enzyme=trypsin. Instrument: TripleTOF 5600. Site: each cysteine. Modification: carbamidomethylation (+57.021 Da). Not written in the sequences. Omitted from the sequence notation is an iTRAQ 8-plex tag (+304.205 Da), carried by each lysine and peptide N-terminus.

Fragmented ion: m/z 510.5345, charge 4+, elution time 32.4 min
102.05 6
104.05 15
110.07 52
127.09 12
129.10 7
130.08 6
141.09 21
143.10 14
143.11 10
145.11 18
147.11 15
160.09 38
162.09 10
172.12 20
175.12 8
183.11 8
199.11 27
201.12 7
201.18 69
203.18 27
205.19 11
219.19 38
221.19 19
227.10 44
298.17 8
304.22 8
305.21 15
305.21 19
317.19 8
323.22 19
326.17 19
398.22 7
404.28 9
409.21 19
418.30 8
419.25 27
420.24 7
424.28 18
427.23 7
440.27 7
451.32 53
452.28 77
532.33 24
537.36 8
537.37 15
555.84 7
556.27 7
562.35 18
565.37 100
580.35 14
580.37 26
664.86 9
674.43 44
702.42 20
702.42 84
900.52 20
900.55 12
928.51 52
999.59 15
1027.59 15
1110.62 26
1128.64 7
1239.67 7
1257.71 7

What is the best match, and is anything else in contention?
FLHPEVTEAMEK
Confidence in the match: secure

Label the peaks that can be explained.
imm M 104.05; imm H 110.07; int(PE-CO) 199.11; int(PE) 227.10; cleaved tag 305.21; int(PEV) 326.17; a1 424.28; y1 451.32; b1 452.28; a2 537.37; y2-H2O 562.35; b2 565.37; b9++ 664.86; a3 674.43; b3 702.42; b5 928.51; a6 999.59; b6 1027.59; b7-H2O 1110.62; b7 1128.64; b8-H2O 1239.67

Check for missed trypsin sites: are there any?
No missed sites.

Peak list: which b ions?
b1, b2, b3, b5, b6, b7 and b9.

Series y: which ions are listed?
y1.

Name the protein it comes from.
Ubiquitin-like protein 4A (Ubl4a, P21126), residues 142 to 153 (other genes whose proteins hold it: 1).